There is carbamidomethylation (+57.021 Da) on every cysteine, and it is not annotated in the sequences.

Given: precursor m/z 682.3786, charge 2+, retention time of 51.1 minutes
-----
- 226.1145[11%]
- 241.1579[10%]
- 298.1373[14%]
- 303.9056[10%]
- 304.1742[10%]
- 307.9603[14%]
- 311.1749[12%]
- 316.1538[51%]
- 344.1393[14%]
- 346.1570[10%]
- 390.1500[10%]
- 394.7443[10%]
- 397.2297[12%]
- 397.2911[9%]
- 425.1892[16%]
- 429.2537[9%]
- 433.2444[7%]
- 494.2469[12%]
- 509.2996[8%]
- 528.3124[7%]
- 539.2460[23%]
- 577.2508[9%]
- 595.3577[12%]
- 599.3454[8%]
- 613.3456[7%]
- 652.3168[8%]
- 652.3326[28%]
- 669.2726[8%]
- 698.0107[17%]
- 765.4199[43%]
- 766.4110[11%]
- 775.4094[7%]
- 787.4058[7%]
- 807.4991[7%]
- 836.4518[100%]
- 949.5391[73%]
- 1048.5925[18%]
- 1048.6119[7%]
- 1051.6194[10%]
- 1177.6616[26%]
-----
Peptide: VSEVLALLNDYK (very strong, 99%)
Formula: C62H102N14O20 | Monoisotopic mass: 1362.7395 Da | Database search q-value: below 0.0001 | Neutral mass: 1362.743 Da
Peak assignments:
- b3-H2O, 298.1373
- b3, 316.1538
- b5, 528.3124
- y4, 539.2460
- b6, 599.3454
- y5, 652.3326
- y6, 765.4199
- b8-H2O, 807.4991
- y7, 836.4518
- y8, 949.5391
- y9, 1048.6119
- y10, 1177.6616

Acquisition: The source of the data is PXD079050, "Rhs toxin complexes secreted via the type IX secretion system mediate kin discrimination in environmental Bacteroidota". Sample origin: Chryseobacterium nematophagum. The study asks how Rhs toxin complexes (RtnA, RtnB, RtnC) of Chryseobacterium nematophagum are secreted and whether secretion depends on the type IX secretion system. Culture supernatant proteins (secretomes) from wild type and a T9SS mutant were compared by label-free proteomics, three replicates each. Sample details: material: culture supernatant (secreted proteins); genotype: wild type; time: overnight culture; extract: TCA precipitation. The digesting enzyme was trypsin. The instrument was timsTOF HT.